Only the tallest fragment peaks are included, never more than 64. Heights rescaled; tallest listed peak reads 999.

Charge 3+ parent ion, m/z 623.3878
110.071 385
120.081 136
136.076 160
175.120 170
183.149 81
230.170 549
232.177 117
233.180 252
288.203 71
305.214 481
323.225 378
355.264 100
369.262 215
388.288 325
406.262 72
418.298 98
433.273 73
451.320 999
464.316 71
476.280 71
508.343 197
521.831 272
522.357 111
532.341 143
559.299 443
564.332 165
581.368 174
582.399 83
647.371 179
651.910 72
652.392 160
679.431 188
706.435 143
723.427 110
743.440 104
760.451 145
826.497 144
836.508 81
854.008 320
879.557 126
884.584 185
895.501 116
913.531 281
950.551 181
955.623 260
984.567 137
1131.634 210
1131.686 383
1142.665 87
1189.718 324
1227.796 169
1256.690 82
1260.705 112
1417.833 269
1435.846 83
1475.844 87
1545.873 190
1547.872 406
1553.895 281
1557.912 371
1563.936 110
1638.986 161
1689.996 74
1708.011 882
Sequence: (tmtpro)-K(tmtpro)FASFIDK(tmtpro), near certain, 99%
PTMs: a TMTpro tag on the N-terminus, a TMTpro tag on K1 and a TMTpro tag on K8 | Chemical formula: C70[13C]21H145N13[15N]6O21 | Calculated mass: 1867.1389 Da | Intensity explained: 31% | Bond coverage: 7 of 7 | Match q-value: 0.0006 | Measured neutral mass: 1867.142 Da
Assigned peaks: F immonium at 120.081, cleaved tag at 305.214, b1^2 at 369.262, y1 at 451.320, b4^2 at 521.831, b6^2 at 651.910, y3 at 679.431, y4 at 826.497, b2 at 884.584, y5 at 913.531, b3 at 955.623, y6 at 984.567, y7 at 1131.634, b5 at 1189.718, b7 at 1417.833

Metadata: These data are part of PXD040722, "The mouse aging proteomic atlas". Species sampled: Mus musculus. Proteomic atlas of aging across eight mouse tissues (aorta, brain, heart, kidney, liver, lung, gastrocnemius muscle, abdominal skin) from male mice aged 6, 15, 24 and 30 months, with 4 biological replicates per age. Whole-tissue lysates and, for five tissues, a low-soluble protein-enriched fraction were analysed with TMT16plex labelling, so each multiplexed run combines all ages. Experimental condition: strain: C57BL/6J; genotype: wild type; mixed in run: ages 6, 15, 24 and 30 months. Proteolytic enzyme: trypsin. Tandem mass spectra were obtained on Orbitrap Fusion Lumos.